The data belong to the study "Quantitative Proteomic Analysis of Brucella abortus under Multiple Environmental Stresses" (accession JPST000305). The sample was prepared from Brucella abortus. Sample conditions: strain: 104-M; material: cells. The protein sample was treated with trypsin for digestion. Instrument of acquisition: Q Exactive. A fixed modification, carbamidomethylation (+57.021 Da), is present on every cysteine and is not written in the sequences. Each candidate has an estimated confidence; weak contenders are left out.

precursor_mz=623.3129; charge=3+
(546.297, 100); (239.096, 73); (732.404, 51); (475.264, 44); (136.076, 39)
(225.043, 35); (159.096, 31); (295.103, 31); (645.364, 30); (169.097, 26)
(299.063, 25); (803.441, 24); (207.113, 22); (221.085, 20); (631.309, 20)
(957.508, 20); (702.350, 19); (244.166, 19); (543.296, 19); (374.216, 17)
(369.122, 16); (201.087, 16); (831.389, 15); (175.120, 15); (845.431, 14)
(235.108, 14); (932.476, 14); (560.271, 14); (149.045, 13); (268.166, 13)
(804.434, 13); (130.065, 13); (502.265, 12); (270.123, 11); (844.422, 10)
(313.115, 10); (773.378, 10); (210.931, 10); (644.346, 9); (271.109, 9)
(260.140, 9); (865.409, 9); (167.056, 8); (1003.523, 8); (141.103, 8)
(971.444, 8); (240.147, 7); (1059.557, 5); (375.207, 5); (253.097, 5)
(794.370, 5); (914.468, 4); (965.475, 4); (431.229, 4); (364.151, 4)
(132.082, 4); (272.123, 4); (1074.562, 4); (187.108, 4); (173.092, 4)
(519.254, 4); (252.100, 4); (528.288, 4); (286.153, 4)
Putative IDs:
- YAPAVYEAAEASVATAQR: 98%
Molecular formula: C82H126N22O28; Precursor error: +3.0 ppm; Source protein: mannose-1-phosphate guanylyltransferase (BruAb1_0561, Q57EJ2); Protein positions: 214-231; Precursor neutral mass: 1866.917 Da; Order taken from the database: Y1-A2, P3-V5, Y6-E7, A16-Q17
Annotation: 136.076 -> imm Y; 141.103 -> internal-AP-CO; 169.097 -> internal-AP; 173.092 -> internal-AT; 175.120 -> y1; 187.108 -> internal-SV; 201.087 -> internal-EA; 207.113 -> a2; 235.108 -> b2; 268.166 -> internal-PAV; 272.123 -> internal-EAA; 286.153 -> y2-NH3; 364.151 -> internal-YEA; 374.216 -> y3; 431.229 -> internal-PAVY; 475.264 -> y4; 502.265 -> b5; 528.288 -> y5-H2O; 546.297 -> y5; 560.271 -> internal-PAVYE; 631.309 -> internal-PAVYEA; 645.364 -> y6; 732.404 -> y7; 794.370 -> b7; 803.441 -> y8; 844.422 -> y17-NH3++; 865.409 -> b8; 914.468 -> y9-H2O; 932.476 -> y9; 1003.523 -> y10; 1074.562 -> y11
Looks chimeric with: WTLAETPAMPK/2 at m/z 622.82, with 244.166 -> y2; 375.207 -> y3; 543.296 -> y5; 644.346 -> y6; 702.350 -> b6; 957.508 -> y9